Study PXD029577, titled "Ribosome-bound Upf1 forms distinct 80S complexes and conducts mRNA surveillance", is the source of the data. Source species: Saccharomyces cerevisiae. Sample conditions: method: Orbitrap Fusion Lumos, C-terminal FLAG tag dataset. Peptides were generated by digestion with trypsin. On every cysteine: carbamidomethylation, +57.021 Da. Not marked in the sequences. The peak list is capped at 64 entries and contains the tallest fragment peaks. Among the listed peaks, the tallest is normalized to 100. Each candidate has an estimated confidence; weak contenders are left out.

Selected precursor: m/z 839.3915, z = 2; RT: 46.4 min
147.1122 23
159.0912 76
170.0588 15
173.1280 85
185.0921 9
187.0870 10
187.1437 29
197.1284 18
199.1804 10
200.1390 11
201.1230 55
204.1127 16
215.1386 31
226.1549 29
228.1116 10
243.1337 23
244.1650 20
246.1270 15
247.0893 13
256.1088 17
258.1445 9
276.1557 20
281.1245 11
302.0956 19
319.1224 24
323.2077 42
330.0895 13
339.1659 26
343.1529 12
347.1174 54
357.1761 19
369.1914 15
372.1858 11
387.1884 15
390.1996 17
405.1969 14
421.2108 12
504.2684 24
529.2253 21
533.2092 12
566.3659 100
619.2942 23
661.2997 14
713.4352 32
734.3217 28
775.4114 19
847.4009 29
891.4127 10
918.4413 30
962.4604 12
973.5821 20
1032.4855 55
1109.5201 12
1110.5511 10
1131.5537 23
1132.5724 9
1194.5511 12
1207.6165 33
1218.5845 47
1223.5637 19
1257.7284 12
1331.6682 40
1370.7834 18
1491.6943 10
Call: WCLSVNALDDVEEK (99%)
PTMs: only the fixed ones; Theoretical neutral mass: 1676.7716 Da; Precursor error: -1.9 ppm; Matched intensity: 38%; Backbone bonds with an ion: 13 of 13; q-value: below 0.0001; Protein's organism: Saccharomyces cerevisiae; Observed mass: 1676.768 Da; Order taken from the database: none
Peaks accounted for:
| m/z | ion |
|---|---|
| 147.11 | y1 |
| 159.09 | W immonium |
| 258.14 | y2-18 |
| 276.16 | y2 |
| 319.12 | a2 |
| 347.12 | b2 |
| 372.19 | int. SVNA |
| 387.19 | y3-18 |
| 405.20 | y3 |
| 504.27 | y4 |
| 529.23 | b4-18 |
| 619.29 | y5 |
| 734.32 | y6 |
| 847.40 | y7 |
| 918.44 | y8 |
| 1032.49 | y9 |
| 1131.55 | y10 |
| 1218.58 | y11 |
| 1331.67 | y12 |
| 1491.69 | y13 |